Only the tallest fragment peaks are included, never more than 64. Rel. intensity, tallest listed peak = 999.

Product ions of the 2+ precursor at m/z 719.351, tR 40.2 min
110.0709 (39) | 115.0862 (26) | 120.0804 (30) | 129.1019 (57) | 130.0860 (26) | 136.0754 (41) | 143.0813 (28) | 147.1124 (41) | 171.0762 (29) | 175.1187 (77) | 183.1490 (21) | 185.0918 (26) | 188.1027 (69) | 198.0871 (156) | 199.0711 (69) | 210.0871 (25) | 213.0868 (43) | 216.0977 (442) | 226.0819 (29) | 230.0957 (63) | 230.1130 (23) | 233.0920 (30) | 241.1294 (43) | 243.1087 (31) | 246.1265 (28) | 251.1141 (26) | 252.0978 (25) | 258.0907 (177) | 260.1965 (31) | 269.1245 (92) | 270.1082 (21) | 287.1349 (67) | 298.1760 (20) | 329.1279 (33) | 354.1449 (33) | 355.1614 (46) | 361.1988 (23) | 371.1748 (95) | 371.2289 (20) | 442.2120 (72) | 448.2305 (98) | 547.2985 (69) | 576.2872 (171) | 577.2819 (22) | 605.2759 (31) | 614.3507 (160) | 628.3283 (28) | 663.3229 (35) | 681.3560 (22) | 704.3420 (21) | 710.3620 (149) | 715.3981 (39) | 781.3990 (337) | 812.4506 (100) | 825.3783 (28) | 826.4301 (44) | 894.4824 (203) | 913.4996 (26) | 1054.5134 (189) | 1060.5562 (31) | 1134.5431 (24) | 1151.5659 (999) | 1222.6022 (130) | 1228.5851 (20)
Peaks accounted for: 136.0754: Imm-Y; 175.1187: y1; 188.1027: a2; 198.0871: b2-H2O; 199.0711: b2-NH3; 216.0977: b2; 230.0957: internal PC(+57.02)-CO; 258.0907: internal PC(+57.02); 269.1245: b3-H2O; 270.1082: b3-NH3; 287.1349: b3; 329.1279: internal APC(+57.02); 361.1988: y2; 371.1748: internal PC(+57.02)I; 442.2120: internal APC(+57.02)I; 448.2305: y3; 547.2985: y4; 576.2872: y9^2+; 605.2759: internal PC(+57.02)IAY; 704.3420: internal PC(+57.02)IAYV; 710.3620: y5; 781.3990: y6; 894.4824: y7; 1054.5134: y8; 1134.5431: y9-NH3; 1151.5659: y9; 1222.6022: y10
Shortlist: {"NTAPC(+57.02)IAYVSWR": "confident, 99%"}
PTMs: carbamidomethylation on C5
Theoretical neutral mass: 1436.6871 Da
Share of listed intensity explained: 75%
Bond coverage: 10 of 11
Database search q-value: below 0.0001
Measured neutral mass: 1436.687 Da
Order not fixed by the main ion series: N1-T2

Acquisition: The sample originates from Prevotella intermedia ATCC 25611 = DSM 20706. Recorded for this sample: strain: ATCC 25611; medium: brain-heart infusion and tryptic soy broth with hemin, vitamin K and cysteine; time: 24 h growth. Digestion was done with trypsin. The instrument in this experiment was Orbitrap Fusion Lumos.